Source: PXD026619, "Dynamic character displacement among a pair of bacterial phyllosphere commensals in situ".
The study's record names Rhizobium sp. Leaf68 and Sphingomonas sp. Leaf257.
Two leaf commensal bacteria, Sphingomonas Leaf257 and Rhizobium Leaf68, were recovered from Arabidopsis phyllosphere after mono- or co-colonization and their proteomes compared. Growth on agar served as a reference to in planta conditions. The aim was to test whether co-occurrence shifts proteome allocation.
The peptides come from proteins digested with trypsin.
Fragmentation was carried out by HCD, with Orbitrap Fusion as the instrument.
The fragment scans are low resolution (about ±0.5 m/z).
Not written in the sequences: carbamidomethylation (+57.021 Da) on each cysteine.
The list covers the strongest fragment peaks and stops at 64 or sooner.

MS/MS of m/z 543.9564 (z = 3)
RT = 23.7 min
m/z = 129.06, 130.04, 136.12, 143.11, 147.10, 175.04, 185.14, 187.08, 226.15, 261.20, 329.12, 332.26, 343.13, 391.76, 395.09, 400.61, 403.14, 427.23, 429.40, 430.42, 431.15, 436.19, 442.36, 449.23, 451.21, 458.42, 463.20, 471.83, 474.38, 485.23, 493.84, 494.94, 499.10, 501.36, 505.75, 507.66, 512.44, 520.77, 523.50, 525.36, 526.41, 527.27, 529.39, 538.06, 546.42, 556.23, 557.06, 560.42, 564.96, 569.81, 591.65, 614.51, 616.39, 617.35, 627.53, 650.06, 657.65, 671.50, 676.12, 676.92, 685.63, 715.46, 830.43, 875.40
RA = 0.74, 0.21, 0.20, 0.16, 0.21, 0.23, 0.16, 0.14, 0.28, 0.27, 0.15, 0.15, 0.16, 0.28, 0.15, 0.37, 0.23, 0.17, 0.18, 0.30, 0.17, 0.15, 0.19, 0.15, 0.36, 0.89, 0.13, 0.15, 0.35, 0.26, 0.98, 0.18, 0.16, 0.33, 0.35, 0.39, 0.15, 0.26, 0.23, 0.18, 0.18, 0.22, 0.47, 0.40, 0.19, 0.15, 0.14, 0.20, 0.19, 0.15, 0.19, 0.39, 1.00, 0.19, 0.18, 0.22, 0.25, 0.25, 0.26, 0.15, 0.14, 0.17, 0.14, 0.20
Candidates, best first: {"DGRITKEDVAAAAANK": 0.99}
Mods: none; Formula: C67H116N22O25; Error: -0.5 ppm; Intensity explained: 44%; Bonds covered: 12 of 15
Fragment annotation:
- 129.06: y(1)-H2O
- 147.10: y(1)
- 261.20: y(2)
- 329.12: b(3)
- 332.26: y(3)
- 400.61: b(7)(2+)
- 403.14: y(4)
- 442.36: b(4)
- 458.42: b(8)(2+)
- 474.38: y(5)
- 505.75: y(15)(3+)
- 507.66: b(9)(2+)
- 525.36: b(5)-H2O
- 538.06: p-H2O(3+)
- 614.51: b(12)(2+)
- 616.39: y(7)
- 617.35: y(7)+i
- 650.06: b(13)(2+)
- 671.50: b(6)
- 685.63: b(14)(2+)
- 715.46: y(8)
- 830.43: y(9)